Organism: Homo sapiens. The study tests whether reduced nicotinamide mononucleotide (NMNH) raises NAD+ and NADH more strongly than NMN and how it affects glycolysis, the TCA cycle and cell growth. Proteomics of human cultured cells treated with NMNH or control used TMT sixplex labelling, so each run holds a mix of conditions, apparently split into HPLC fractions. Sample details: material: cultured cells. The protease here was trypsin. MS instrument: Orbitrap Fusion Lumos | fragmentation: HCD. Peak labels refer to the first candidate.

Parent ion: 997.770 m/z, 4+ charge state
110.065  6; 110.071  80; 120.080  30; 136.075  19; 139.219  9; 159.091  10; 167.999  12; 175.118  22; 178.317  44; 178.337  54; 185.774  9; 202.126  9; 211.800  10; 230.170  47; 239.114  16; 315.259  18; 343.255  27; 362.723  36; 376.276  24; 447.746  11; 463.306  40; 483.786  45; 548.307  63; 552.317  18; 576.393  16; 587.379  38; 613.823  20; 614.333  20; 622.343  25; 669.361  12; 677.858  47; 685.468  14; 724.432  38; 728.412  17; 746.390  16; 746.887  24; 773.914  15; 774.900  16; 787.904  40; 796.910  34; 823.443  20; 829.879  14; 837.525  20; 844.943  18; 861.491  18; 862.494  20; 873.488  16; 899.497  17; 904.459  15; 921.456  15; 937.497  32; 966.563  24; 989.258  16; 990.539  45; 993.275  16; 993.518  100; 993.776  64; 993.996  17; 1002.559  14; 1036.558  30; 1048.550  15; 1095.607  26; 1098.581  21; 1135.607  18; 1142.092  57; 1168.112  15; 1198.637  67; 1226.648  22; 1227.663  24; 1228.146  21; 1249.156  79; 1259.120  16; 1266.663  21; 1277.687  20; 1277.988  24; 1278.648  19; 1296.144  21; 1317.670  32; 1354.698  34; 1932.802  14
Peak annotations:
y(1) +R	175.118
y(7)	823.443
y(8) +N	937.497
y(9) +V	1036.558
y(10) +V	1135.607
y(12) +AA	1277.687
y(14)++ +K[TMT6plex]S	861.491
y(16)++ +EE	990.539
y(18)++ +TD	1098.581
y(19)++ +S	1142.092
y(20)++ +I	1198.637
y(21)++ +T	1249.156
y(22)++ +H	1317.670
b(1) +[TMT6plex]-L	343.255
b(3) +LM	587.379
b(4) +H	724.432
b(4)++	362.723
b(5) +L	837.525
b(6) +E	966.563
b(6)++	483.786
b(7) +E	1095.607
b(7)++	548.307
b(8) +M	1226.648
b(8)++	613.823
b(9) +Q	1354.698
b(9)++	677.858
b(10)++ +H	746.390
b(11)++ +T	796.910
b(19)+++	904.459
b(11)-H2O++	787.904
b(12)-NH3++	844.943
a(1)	315.259
parent-H2O++++	993.275
parent-NH3++++	993.518
int(HT)	239.114
imm(H)	110.071
imm(Y)	136.075
intact tag	230.170
b(10)++ isotope	746.887
parent-NH3++++ isotope	993.776
Possible identities:
#1 [TMT6plex]-LLMHLEEMQHTISTDEEK[TMT6plex]SAAVVNAIGLYMR - very high
Monoisotopic mass: 3987.0674 Da | Share of listed intensity explained: 66% | Measured neutral mass: 3987.051 Da | Order not shown by the fragments: L2-M3, T14-D15, K18-S19, A25-M30